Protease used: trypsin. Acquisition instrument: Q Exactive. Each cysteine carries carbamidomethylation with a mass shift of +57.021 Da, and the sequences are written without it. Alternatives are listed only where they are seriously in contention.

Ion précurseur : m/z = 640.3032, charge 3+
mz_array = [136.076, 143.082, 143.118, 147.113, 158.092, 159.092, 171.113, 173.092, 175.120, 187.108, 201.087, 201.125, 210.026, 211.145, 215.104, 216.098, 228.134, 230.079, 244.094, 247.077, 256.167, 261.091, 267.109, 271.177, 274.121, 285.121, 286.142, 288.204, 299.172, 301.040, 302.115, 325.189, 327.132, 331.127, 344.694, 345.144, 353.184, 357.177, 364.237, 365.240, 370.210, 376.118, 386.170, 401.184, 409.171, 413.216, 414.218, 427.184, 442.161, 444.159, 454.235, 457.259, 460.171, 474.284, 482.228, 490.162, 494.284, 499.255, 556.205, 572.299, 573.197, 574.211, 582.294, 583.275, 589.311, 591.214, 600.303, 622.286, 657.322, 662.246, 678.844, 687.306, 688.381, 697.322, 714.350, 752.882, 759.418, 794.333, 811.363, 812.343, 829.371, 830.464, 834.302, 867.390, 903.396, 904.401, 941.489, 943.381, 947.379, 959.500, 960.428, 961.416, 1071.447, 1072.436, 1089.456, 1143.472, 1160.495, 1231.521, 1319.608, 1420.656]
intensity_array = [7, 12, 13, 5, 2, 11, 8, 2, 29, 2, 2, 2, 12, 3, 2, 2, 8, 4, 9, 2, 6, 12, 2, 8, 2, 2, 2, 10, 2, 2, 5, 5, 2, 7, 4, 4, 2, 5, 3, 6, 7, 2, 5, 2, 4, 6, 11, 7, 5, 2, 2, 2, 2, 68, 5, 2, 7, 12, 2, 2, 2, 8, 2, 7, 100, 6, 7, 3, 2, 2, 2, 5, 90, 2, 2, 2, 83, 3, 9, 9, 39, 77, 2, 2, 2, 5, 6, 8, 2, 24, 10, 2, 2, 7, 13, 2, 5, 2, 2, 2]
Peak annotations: {"b2": 143.082, "int. AV-CO": 143.118, "y1-NH3": 158.092, "Imm-W": 159.092, "int. AV": 171.113, "int. EA-CO": 173.092, "y1": 175.120, "int. VD-CO": 187.108, "int. EA": 201.087, "int. VD": 215.104, "int. TGG": 216.098, "int. LN": 228.134, "int. GGD": 230.079, "int. NE": 244.094, "int. DM": 247.077, "b3": 256.167, "int. ME": 261.091, "y2-NH3": 271.177, "int. DW-CO": 274.121, "int. AVD": 286.142, "y2": 288.204, "int. ALN": 299.172, "int. DW": 302.115, "int. NET-H2O": 327.132, "int. TGGD": 331.127, "y5++": 344.694, "int. NET": 345.144, "b4-NH3": 353.184, "int. LNE": 357.177, "b4": 370.210, "int. DME": 376.118, "int. VDW": 401.184, "y3-NH3": 457.259, "y3": 474.284, "b5-NH3": 482.228, "b5": 499.255, "b6-H2O": 582.294, "b6-NH3": 583.275, "y4": 589.311, "b6": 600.303, "b7": 657.322, "y5": 688.381, "b8-NH3": 697.322, "b8": 714.350, "y6": 759.418, "b9-H2O": 811.363, "b9-NH3": 812.343, "b9": 829.371, "y8-H2O": 941.489, "b10-NH3": 943.381, "y8": 959.500, "b11-H2O": 1071.447, "b11-NH3": 1072.436, "b11": 1089.456, "b12-NH3": 1143.472, "b12": 1160.495, "b13": 1231.521, "y12": 1319.608, "y13": 1420.656}
Leading candidate: AALNETGGDMEAAVDWLR
P(correct): 0.99
Other candidates: none
PTMs: none | Chemical formula: C81H127N23O29S | Calculated mass: 1917.8891 Da | Bond coverage: 16 of 17 | Measured neutral mass: 1917.888 Da